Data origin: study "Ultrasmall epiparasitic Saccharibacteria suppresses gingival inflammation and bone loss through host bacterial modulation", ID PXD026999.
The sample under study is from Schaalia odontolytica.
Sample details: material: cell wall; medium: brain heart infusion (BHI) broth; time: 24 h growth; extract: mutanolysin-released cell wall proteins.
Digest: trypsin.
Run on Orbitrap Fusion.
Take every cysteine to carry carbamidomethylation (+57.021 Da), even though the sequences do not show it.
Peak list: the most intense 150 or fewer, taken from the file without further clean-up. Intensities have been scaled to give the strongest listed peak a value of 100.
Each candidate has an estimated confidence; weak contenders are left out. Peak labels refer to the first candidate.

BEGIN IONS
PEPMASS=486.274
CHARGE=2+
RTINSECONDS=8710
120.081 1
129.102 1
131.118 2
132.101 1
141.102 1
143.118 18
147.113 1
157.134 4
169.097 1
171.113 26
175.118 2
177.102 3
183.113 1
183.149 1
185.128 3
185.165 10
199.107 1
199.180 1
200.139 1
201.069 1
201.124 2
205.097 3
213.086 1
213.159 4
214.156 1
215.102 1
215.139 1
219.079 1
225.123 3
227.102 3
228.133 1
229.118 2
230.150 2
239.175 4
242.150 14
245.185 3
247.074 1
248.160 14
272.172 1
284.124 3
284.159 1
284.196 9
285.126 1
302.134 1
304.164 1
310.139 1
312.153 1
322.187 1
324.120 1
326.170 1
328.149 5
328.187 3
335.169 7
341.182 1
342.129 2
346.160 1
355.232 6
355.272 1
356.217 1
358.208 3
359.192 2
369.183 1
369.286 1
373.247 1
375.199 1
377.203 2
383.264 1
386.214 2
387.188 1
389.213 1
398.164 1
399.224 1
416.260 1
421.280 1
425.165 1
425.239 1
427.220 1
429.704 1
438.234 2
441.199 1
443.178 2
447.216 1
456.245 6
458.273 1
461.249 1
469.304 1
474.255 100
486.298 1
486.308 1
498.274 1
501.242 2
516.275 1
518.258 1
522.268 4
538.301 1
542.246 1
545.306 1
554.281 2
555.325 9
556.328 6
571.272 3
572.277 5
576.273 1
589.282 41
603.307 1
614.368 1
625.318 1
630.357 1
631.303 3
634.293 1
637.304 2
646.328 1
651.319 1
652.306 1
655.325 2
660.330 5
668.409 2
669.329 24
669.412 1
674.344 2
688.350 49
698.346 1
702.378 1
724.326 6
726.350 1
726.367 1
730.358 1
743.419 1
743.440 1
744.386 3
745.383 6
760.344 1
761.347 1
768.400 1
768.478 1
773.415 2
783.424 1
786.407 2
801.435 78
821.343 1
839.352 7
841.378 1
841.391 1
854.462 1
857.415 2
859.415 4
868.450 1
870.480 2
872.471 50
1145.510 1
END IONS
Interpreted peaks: y_1 +K 147.11 | y_2 +T 248.16 | y_3 +E 377.20 | y_4 +P 474.26 | y_5 +D 589.28 | y_6 +V 688.35 | y_7 +L 801.44 | y_8 +A 872.47 | b_2 +VA 171.11 | b_3 +L 284.20 | b_4 +V 383.26 | y_1-18 129.10 | y_2-18 230.15 | y_3-18 359.19 | y_4-18 456.25 | y_4-17^2 229.12 | y_5-18 571.27 | y_7-18 783.42 | y_8-18 854.46 | a_2 143.12 | a_4 355.27 | internal AL-28 157.13 | internal AL 185.13 | internal LV-28 185.17 | internal PE-28 199.11 | internal DP 213.09 | internal LV 213.16 | internal VD 215.10 | internal PE 227.10 | internal PET-18 310.14 | internal VDP 312.15 | internal DPE-18 324.12 | internal PET 328.15 | internal LVD 328.19 | internal DPE 342.13 | internal ALVD 399.22 | internal LVDP 425.24 | internal VDPE 441.20 | internal DPET 443.18
Shortlist:
1) VALVDPETK - 99%
Elemental formula: C43H74N10O15; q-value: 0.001; Protein: Large ribosomal subunit protein uL24 (rplX, A0A6N2SE31); Stretches of unproven order: none